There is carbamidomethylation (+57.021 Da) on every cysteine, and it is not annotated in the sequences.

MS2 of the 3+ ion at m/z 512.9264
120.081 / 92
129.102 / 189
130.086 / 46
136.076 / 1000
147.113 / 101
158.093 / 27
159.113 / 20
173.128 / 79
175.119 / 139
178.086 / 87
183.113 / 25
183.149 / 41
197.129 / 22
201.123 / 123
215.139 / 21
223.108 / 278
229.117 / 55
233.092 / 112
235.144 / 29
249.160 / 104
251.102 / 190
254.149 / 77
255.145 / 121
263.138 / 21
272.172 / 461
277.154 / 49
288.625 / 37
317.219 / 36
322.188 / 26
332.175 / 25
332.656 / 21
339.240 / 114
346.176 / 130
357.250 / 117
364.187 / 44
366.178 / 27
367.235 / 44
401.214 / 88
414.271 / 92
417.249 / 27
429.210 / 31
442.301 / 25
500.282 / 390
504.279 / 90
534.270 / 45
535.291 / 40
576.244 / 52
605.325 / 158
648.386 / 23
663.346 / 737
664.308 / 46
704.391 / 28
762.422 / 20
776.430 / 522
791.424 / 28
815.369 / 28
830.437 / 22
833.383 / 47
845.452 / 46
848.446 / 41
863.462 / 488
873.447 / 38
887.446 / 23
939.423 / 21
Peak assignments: 158.093: y1-NH3; 175.119: y1; 183.113: b2-NH3; 288.625: b5 2+; 401.214: a4; 417.249: y3; 429.210: b4; 504.279: y4; 576.244: b5; 605.325: y5; 704.391: y6; 791.424: y7; 815.369: b8-H2O; 830.437: y8-H2O; 833.383: b8; 848.446: y8
Hits:
1. KADNM(ox)IGSVTSIER - strong
PTMs: oxidation on M5 | Molecular formula: C62H109N19O24S | Monoisotopic mass: 1535.7614 Da | Share of listed intensity explained: 12% | Cleavages seen: 9 of 13 | Residues whose order the peaks leave open: K1-N4, I12-E13

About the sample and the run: Recorded for this sample: organism: Metallosphaera javensis and Candidatus Micrarchaeota ARM-1; material: whole cells; treatment: co-culture with symbiont ARM-1. Enzyme: trypsin. Acquisition: HCD on Orbitrap Exploris 480.